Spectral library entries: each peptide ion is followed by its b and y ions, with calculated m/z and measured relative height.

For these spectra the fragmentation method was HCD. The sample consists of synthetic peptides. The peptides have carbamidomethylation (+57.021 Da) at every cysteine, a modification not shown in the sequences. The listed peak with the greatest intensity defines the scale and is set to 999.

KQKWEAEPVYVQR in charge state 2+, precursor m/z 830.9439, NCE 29
* 175.12 -> 160 (y1)
* 257.16 -> 240 (b2)
* 303.18 -> 80 (y2)
* 385.26 -> 280 (b3)
* 402.25 -> 80 (y3)
* 565.31 -> 80 (y4)
* 571.34 -> 120 (b4)
* 700.38 -> 160 (b5)
* 702.87 -> 679 (y11^2)
* 761.43 -> 999 (y6)
* 766.90 -> 240 (y12^2)
* 771.41 -> 120 (b6)
* 890.47 -> 320 (y7)
* 900.46 -> 280 (b7)
* 961.51 -> 679 (y8)
* 1090.55 -> 719 (y9)
* 1096.58 -> 40 (b9)
* 1276.63 -> 959 (y10)
* 1404.73 -> 360 (y11)
* 1532.79 -> 40 (y12)

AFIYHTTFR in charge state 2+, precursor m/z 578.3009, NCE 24
* 175.12 -> 80 (y1)
* 219.11 -> 709 (b2)
* 322.19 -> 40 (y2)
* 331.17 -> 210 (y5^2)
* 332.20 -> 509 (b3)
* 412.71 -> 569 (y6^2)
* 423.24 -> 130 (y3)
* 469.25 -> 999 (y7^2)
* 495.26 -> 70 (b4)
* 524.28 -> 490 (y4)
* 542.78 -> 360 (y8^2)
* 632.32 -> 170 (b5)
* 661.34 -> 849 (y5)
* 733.37 -> 50 (b6)
* 824.40 -> 989 (y6)
* 834.41 -> 10 (b7)
* 937.49 -> 370 (y7)
* 981.48 -> 20 (b8)
* 1084.56 -> 10 (y8)

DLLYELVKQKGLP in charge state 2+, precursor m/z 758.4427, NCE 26
* 116.07 -> 260 (y1)
* 229.12 -> 450 (b2)
* 229.15 -> 70 (y2)
* 286.18 -> 20 (y3)
* 342.20 -> 549 (b3)
* 385.25 -> 20 (y7^2)
* 414.27 -> 50 (y4)
* 505.27 -> 160 (b4)
* 542.33 -> 50 (y5)
* 587.85 -> 150 (y10^2)
* 615.86 -> 40 (b10^2)
* 634.31 -> 210 (b5)
* 644.37 -> 310 (b11^2)
* 670.42 -> 150 (y6)
* 700.91 -> 999 (b12^2)
* 747.39 -> 230 (b6)
* 769.49 -> 100 (y7)
* 846.46 -> 180 (b7)
* 882.58 -> 90 (y8)
* 1011.62 -> 90 (y9)
* 1102.61 -> 40 (b9)
* 1174.68 -> 80 (y10)
* 1230.71 -> 40 (b10)
* 1287.73 -> 40 (b11)
* 1400.81 -> 50 (b12)

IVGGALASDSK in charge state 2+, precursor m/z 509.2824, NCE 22
* 213.16 -> 400 (b2)
* 234.14 -> 30 (y2)
* 270.18 -> 20 (b3)
* 398.24 -> 30 (b5)
* 436.20 -> 20 (y4)
* 452.74 -> 50 (y10^2)
* 507.24 -> 50 (y5)
* 620.33 -> 60 (y6)
* 691.36 -> 30 (y7)
* 748.38 -> 30 (y8)
* 805.41 -> 999 (y9)
* 904.47 -> 90 (y10)

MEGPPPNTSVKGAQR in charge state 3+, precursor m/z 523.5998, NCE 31
* 175.12 -> 20 (y1)
* 261.09 -> 250 (b2)
* 280.17 -> 10 (y5^2)
* 318.11 -> 70 (b3)
* 431.24 -> 70 (y4)
* 480.76 -> 20 (y9^2)
* 529.29 -> 270 (y10^2)
* 559.33 -> 40 (y5)
* 577.82 -> 999 (y11^2)
* 626.34 -> 360 (y12^2)
* 654.85 -> 809 (y13^2)
* 658.40 -> 20 (y6)
* 719.38 -> 180 (y14^2)
* 745.43 -> 30 (y7)
* 846.48 -> 30 (y8)
* 960.52 -> 20 (y9)
* 1057.57 -> 160 (y10)
* 1154.63 -> 200 (y11)

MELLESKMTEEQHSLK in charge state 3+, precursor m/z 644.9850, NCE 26
* 147.11 -> 40 (y1)
* 260.20 -> 30 (y2)
* 261.09 -> 539 (b2)
* 347.23 -> 40 (y3)
* 374.17 -> 150 (b3)
* 484.29 -> 30 (y4)
* 487.26 -> 30 (b4)
* 532.26 -> 10 (b9^2)
* 612.35 -> 30 (y5)
* 615.81 -> 30 (y10^2)
* 616.30 -> 40 (b5)
* 659.33 -> 180 (y11^2)
* 723.85 -> 360 (y12^2)
* 741.39 -> 40 (y6)
* 780.39 -> 559 (y13^2)
* 836.93 -> 999 (y14^2)
* 870.43 -> 40 (y7)
* 893.92 -> 20 (b15^2)
* 901.45 -> 380 (y15^2)
* 971.48 -> 50 (y8)
* 1102.52 -> 70 (y9)

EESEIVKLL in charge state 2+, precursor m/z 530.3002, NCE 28
* 132.10 -> 410 (y1)
* 245.19 -> 340 (y2)
* 259.09 -> 440 (b2)
* 293.22 -> 20 (y5^2)
* 346.12 -> 60 (b3)
* 373.28 -> 999 (y3)
* 401.26 -> 150 (y7^2)
* 465.78 -> 10 (y8^2)
* 472.35 -> 899 (y4)
* 475.17 -> 120 (b4)
* 585.43 -> 659 (y5)
* 588.25 -> 120 (b5)
* 687.32 -> 100 (b6)
* 714.48 -> 240 (y6)
* 801.51 -> 709 (y7)
* 815.41 -> 40 (b7)
* 928.50 -> 150 (b8)
* 930.55 -> 40 (y8)

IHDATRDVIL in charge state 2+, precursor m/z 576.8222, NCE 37
* 132.10 -> 40 (y1)
* 245.19 -> 30 (y2)
* 251.15 -> 350 (b2)
* 366.18 -> 60 (b3)
* 405.20 -> 140 (b7^2)
* 454.73 -> 180 (b8^2)
* 511.27 -> 30 (b9^2)
* 520.28 -> 250 (y9^2)
* 615.38 -> 20 (y5)
* 716.43 -> 60 (y6)
* 787.47 -> 410 (y7)
* 809.39 -> 120 (b7)
* 902.49 -> 999 (y8)
* 908.46 -> 90 (b8)
* 1021.54 -> 10 (b9)
* 1039.55 -> 70 (y9)

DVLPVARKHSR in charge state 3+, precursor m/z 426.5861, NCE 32
* 175.12 -> 70 (y1)
* 215.10 -> 160 (b2)
* 377.73 -> 30 (y6^2)
* 399.21 -> 10 (y3)
* 427.26 -> 80 (y7^2)
* 475.79 -> 999 (y8^2)
* 524.31 -> 20 (b5)
* 527.30 -> 20 (y4)
* 532.33 -> 470 (y9^2)

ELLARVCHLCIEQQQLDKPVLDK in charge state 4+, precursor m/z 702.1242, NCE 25
* 490.26 -> 500 (b8^2)
* 546.80 -> 500 (b9^2)
* 683.36 -> 500 (b11^2)
* 855.12 -> 999 (y21^3)
* 857.45 -> 999 (y14^2)
* 887.13 -> 999 (b22^3)

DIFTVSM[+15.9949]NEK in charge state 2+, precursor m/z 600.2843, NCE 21
* 147.11 -> 30 (y1)
* 229.12 -> 559 (b2)
* 276.16 -> 20 (y2)
* 376.19 -> 240 (b3)
* 390.20 -> 50 (y3)
* 412.69 -> 20 (y7^2)
* 477.23 -> 360 (b4)
* 486.23 -> 999 (y8^2)
* 537.23 -> 100 (y4)
* 576.30 -> 70 (b5)
* 624.27 -> 819 (y5)
* 663.33 -> 20 (b6)
* 723.33 -> 509 (y6)
* 824.38 -> 699 (y7)
* 971.45 -> 679 (y8)
* 1053.46 -> 20 (b9)

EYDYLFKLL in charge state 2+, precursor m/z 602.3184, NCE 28
* 132.10 -> 200 (y1)
* 245.19 -> 300 (y2)
* 293.11 -> 110 (b2)
* 373.28 -> 729 (y3)
* 398.75 -> 50 (y6^2)
* 408.14 -> 190 (b3)
* 520.35 -> 999 (y4)
* 571.20 -> 40 (b4)
* 633.43 -> 639 (y5)
* 684.29 -> 90 (b5)
* 796.50 -> 350 (y6)
* 831.36 -> 80 (b6)
* 911.52 -> 589 (y7)
* 1072.54 -> 100 (b8)